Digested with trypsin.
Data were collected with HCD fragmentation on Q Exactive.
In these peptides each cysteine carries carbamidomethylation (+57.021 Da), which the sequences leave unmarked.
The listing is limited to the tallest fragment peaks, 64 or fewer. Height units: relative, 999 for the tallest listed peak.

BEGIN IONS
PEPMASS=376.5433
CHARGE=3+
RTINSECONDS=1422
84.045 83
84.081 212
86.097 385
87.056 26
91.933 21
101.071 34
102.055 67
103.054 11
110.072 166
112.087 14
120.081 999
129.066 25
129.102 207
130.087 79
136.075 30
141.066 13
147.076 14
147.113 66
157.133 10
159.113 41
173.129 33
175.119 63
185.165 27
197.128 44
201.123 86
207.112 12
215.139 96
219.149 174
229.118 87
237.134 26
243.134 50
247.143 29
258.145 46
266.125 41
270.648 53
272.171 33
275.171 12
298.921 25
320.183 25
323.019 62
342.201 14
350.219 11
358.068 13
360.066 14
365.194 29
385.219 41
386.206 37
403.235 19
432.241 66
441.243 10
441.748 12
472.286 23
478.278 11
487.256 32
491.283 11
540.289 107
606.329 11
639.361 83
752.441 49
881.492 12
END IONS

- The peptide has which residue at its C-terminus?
  Lysine, symbol K.

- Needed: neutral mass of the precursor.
  Using (m/z − 1.00728) × 3, the mass is 1126.608 Da.

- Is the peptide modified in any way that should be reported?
  No modifications to list.

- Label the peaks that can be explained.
  147.113: y1 +K
275.171: y2 +Q
403.235: y3 +Q
540.289: y4 +H
270.648: y4++
639.361: y5 +V
320.183: y5++
752.441: y6 +L
881.492: y7 +E
441.243: y7++
247.143: b2 +FV
129.102: y1-H2O
130.087: y1-NH3
258.145: y2-NH3
385.219: y3-H2O
386.206: y3-NH3
432.241: y7-H2O++
219.149: a2
201.123: internal VE-CO
215.139: internal EL-CO
229.118: internal VE
237.134: internal VH
243.134: internal EL
266.125: internal HQ
342.201: internal VEL
350.219: internal LVH
365.194: internal VHQ
478.278: internal LVHQ
84.045: E-H2O immonium
84.081: K-NH3 immonium
86.097: L/I immonium
101.071: Q immonium
102.055: E immonium
110.072: H immonium
120.081: F immonium

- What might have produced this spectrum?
  FVELVHQQK
Conf.: 0.99
Other possibilities: n/a

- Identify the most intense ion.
  Identity of m/z 120.081: F immonium - the immonium ion of phenylalanine.